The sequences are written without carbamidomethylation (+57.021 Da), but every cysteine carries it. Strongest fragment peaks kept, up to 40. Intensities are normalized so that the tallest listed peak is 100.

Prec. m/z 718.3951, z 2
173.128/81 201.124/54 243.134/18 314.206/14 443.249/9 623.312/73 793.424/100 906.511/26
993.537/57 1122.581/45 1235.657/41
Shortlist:
1. TVLESLGLPTSYR: 99%
Modified residues: none | Calculated monoisotopic mass: 1434.7718 Da | Intensity explained: 100% | Measured neutral mass: 1434.776 Da
Explained peaks: 173.13 = a2, 201.12 = b2, 243.13 = int(LE), 314.21 = b3, 443.25 = b4, 623.31 = y5, 793.42 = y7, 906.51 = y8, 993.54 = y9, 1122.58 = y10, 1235.66 = y11

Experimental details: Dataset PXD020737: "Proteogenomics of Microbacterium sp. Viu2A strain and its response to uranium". The sample was prepared from Microbacterium sp. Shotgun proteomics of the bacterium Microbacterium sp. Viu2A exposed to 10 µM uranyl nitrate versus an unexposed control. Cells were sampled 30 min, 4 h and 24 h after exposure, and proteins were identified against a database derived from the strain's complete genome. The sample: strain: Viu2A. Digestion was done with trypsin. MS/MS acquired on Q Exactive HF.